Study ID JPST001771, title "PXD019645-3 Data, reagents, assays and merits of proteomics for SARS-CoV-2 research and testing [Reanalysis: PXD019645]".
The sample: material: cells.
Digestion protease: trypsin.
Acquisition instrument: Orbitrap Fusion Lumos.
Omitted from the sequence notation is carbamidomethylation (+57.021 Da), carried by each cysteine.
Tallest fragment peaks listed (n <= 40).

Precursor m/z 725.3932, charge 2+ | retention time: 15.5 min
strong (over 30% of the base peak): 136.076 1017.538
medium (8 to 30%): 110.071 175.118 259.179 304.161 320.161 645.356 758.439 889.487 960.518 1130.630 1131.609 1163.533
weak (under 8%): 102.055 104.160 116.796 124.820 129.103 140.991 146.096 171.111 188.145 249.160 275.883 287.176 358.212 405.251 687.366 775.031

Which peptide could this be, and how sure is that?
VGYLGAMLLLDER (prob. 99%)

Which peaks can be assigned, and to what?
102.055 is immonium E | 129.103 is a2 | 136.076 is immonium Y | 171.111 is internal-LG | 175.118 is y1 | 304.161 is y2 | 320.161 is b3 | 645.356 is y5 | 758.439 is y6 | 889.487 is y7 | 960.518 is y8 | 1017.538 is y9 | 1130.630 is y10

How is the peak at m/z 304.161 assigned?
Peak m/z 304.161 -> y2: the last 2 residues (ER), charge 1+.

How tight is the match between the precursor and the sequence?
The deviation from the calculated m/z of 725.3921 is +1.5 ppm.